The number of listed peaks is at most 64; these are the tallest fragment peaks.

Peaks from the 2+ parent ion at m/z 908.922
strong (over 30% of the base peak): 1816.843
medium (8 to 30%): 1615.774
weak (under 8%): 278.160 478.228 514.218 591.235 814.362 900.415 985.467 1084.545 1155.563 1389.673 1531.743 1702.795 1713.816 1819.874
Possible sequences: {"NSPEYAAVQEHLAEMK": "very high"}
Mods: none
Elemental formula: C78H121N21O27S
Matched intensity: 92%
Bonds covered: 8 of 15
Protein: ABC transporter domain-containing protein (PDIGIT_LOCUS3732, A0A9W4U8C4)
Stretches of unproven order: P3-E4, Q9-L12, A13-K16
Assignments: y4 = 478.23 | y8 = 985.47 | y9 = 1084.55 | y10 = 1155.56 | y12 = 1389.67 | y14 = 1615.77 | y15 = 1702.80 | b5 = 591.24 | b8-H2O = 814.36 | precursor-NH3++ = 900.42 | precursor = 1816.84

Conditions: Source organism: Periconia digitata. Sample conditions: strain: Y3 (CNCM I-4278); material: mycelium. Peptides were produced with trypsin as the protease. Analysis was carried out on timsTOF Pro.